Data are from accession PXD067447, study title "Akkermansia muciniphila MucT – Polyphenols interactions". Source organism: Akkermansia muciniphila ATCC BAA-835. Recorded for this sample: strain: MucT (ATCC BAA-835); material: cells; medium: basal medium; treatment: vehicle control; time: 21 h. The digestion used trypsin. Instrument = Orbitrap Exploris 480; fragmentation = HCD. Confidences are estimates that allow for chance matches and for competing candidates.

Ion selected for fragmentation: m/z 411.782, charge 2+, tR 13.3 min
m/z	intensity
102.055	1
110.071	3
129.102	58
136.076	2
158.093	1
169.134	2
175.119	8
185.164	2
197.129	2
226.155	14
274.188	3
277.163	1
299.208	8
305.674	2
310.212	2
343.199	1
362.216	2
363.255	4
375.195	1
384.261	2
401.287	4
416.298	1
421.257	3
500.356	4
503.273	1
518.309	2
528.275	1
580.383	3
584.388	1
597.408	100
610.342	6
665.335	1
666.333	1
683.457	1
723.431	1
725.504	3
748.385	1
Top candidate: PKPVLLR [99%]
Molecular formula: C39H71N11O8 | Monoisotopic mass: 821.5487 Da | Bonds covered: 5 of 6 | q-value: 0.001 | Termini: one end was not made by the enzyme
Peak labels:
175.12,y(1) +R
401.29,y(3) +LL
500.36,y(4) +V
597.41,y(5) +P
299.21,y(5)++
725.50,y(6) +K
363.26,y(6)++
226.16,b(2) +PK
158.09,y(1)-NH3
384.26,y(3)-NH3
580.38,y(5)-NH3
169.13,PV-CO internal
197.13,PV internal
310.21,PVL internal